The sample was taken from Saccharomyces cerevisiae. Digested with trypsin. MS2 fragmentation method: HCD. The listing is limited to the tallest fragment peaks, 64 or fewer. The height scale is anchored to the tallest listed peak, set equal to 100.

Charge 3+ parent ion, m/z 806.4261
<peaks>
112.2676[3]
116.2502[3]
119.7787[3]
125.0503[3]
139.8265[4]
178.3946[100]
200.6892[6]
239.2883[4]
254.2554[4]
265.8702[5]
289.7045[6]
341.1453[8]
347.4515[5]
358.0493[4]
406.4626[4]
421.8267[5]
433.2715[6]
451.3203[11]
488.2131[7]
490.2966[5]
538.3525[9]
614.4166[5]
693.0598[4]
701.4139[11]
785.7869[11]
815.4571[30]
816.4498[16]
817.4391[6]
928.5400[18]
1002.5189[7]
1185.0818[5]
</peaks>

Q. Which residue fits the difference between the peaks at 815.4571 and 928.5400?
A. Taking the difference yields 113.0829, in agreement with leucine or isoleucine (L/I), residue mass 113.0841.

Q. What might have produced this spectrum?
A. [+304.2071]-QGPLDIPENFWDYSK[+304.2071] (prob. 99%)

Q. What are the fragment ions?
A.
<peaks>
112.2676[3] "?"
116.2502[3] "?"
119.7787[3] "?"
125.0503[3] "?"
139.8265[4] "?"
178.3946[100] "?"
200.6892[6] "?"
239.2883[4] "?"
254.2554[4] "?"
265.8702[5] "?"
289.7045[6] "?"
341.1453[8] "PEN internal"
347.4515[5] "?"
358.0493[4] "?"
406.4626[4] "?"
421.8267[5] "?"
433.2715[6] "b1"
451.3203[11] "y1"
488.2131[7] "PENF internal"
490.2966[5] "b2"
538.3525[9] "y2"
614.4166[5] "?"
693.0598[4] "?"
701.4139[11] "y3"
785.7869[11] "?"
815.4571[30] "b5"
816.4498[16] "y4"
817.4391[6] "?"
928.5400[18] "b6"
1002.5189[7] "y5"
1185.0818[5] "?"
</peaks>

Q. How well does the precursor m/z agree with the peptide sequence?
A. Theoretical m/z = 806.4259, thus error = +0.2 ppm.

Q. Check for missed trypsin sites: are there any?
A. Zero.

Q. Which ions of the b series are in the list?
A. b1, b2, b5 and b6.

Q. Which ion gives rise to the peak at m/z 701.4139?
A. mz=701.4139; ion=y3; description=the last 3 residues (YSK), charge 1+